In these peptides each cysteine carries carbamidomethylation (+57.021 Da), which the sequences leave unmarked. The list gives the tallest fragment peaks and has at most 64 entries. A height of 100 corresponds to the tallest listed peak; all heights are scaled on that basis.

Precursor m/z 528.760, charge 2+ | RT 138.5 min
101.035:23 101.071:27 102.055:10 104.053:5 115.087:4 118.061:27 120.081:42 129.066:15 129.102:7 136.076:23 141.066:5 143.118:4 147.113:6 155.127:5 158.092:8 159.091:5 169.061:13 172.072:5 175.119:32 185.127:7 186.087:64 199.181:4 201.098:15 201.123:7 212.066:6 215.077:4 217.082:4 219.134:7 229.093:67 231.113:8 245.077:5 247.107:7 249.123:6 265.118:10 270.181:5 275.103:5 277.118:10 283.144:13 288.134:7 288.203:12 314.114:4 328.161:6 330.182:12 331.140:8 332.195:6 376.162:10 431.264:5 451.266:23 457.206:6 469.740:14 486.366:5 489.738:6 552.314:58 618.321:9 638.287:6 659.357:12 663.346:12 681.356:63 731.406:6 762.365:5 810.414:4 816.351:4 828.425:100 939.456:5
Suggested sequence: [Carbamyl]-GQFETYLR, 0.99
Modified residues: carbamylation on the N-terminus
Molecular formula: C47H69N13O15
Calculated mass: 1055.5036 Da
Matched intensity: 63%
Measured neutral mass: 1055.505 Da
Explained peaks:
101.035 23 b1
101.071 27 immonium Q
102.055 10 immonium E
104.053 5 none
115.087 4 none
118.061 27 none
120.081 42 immonium F
129.066 15 none
129.102 7 none
136.076 23 immonium Y
141.066 5 none
143.118 4 none
147.113 6 none
155.127 5 none
158.092 8 y1-NH3
159.091 5 none
169.061 13 none
172.072 5 none
175.119 32 y1
185.127 7 none
186.087 64 none
199.181 4 none
201.098 15 a2
201.123 7 none
212.066 6 b2-NH3
215.077 4 none
217.082 4 none
219.134 7 none
229.093 67 b2
231.113 8 none
245.077 5 none
247.107 7 TY-H2O internal
249.123 6 FE-CO internal
265.118 10 TY internal
270.181 5 none
275.103 5 none
277.118 10 FE internal
283.144 13 none
288.134 7 none
288.203 12 y2
314.114 4 none
328.161 6 none
330.182 12 none
331.140 8 none
332.195 6 none
376.162 10 b3
431.264 5 none
451.266 23 y3
457.206 6 none
469.740 14 y7-H2O++
486.366 5 none
489.738 6 none
552.314 58 y4
618.321 9 none
638.287 6 none
659.357 12 none
663.346 12 y5-H2O
681.356 63 y5
731.406 6 none
762.365 5 none
810.414 4 y6-H2O
816.351 4 none
828.425 100 y6
939.456 5 y7-NH3

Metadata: In terms of species, the sample is from Homo sapiens. Recorded for this sample: material: cells; strain: 143B.TK- and its rho0 derivative (mixed); method: SILAC labelling, Q Exactive; silac mix: rho0 cells versus parental 143B.TK- cells. Digestion was done with trypsin. The method of fragmentation was HCD.